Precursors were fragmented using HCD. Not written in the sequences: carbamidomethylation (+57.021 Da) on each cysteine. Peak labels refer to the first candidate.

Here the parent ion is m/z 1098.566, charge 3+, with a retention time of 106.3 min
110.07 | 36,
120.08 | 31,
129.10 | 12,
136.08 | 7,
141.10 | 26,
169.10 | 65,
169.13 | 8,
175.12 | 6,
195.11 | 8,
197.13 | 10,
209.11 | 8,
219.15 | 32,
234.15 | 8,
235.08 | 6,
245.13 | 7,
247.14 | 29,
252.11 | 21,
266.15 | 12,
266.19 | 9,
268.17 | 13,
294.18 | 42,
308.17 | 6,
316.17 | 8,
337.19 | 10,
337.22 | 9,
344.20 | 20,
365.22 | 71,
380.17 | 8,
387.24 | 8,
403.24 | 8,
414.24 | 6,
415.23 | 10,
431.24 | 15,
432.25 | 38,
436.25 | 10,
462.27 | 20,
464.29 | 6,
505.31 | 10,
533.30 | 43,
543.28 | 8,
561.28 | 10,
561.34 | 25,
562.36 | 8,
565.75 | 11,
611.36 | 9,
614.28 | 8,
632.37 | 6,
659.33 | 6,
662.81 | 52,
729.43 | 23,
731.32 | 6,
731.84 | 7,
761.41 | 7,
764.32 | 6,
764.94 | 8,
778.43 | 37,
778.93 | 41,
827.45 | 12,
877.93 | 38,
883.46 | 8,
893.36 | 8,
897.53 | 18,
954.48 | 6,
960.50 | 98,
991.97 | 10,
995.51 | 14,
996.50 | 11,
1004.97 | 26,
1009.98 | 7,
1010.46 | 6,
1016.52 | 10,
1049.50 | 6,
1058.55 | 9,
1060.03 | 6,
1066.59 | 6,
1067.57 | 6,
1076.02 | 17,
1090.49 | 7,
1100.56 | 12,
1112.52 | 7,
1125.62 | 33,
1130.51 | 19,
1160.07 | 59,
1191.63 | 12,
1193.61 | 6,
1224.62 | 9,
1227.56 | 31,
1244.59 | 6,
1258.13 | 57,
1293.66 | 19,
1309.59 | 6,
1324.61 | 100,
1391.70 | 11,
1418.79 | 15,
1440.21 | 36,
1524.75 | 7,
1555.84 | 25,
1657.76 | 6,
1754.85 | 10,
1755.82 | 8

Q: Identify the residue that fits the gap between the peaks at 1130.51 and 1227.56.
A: The gap equals 97.05 and corresponds to proline (P), which has a residue mass of 97.05.

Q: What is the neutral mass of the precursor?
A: 3292.676 Da, found by subtracting 1.00728 from the m/z and multiplying the difference by 3.

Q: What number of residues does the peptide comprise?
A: It has 32 residues.

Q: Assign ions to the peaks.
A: y2 +SK = 234.15 | y4 +PT = 432.25 | y10 = 1130.51 | y10(2+) = 565.75 | y11 +P = 1227.56 | y11(2+) = 614.28 | y12 +P = 1324.61 | y12(2+) = 662.81 | y16 = 1754.85 | y16(2+) = 877.93 | y18(2+) +PM = 991.97 | y20(2+) +PA = 1076.02 | y22(2+) +PA = 1160.07 | y24(2+) +PV = 1258.13 | y25(2+) +A = 1293.66 | y27(2+) +PV = 1391.70 | y30(3+) +PAP = 1016.52 | b2 +FV = 247.14 | b3 +P = 344.20 | b4 +A = 415.23 | y1-18 = 129.10 | y4-18 = 414.24 | y5-18 = 543.28 | a2 = 219.15 | a4 = 387.24 | int(PAP) = 266.15 | int(VPA) = 268.17 | int(PPV) = 294.18 | int(PAPA) = 337.19 | int(VPAP) = 365.22 | int(PPVH) = 431.24 | int(PAPPV) = 462.27 | int(PVAPV) = 464.29 | int(PPVAPV) = 561.34 | int(PMPPVH) = 659.33 | immonium H = 110.07 | immonium F = 120.08

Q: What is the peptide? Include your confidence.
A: FVPAPPVAPVPAPAPMPPVHPPPPMEDEPTSK (confidence 99%)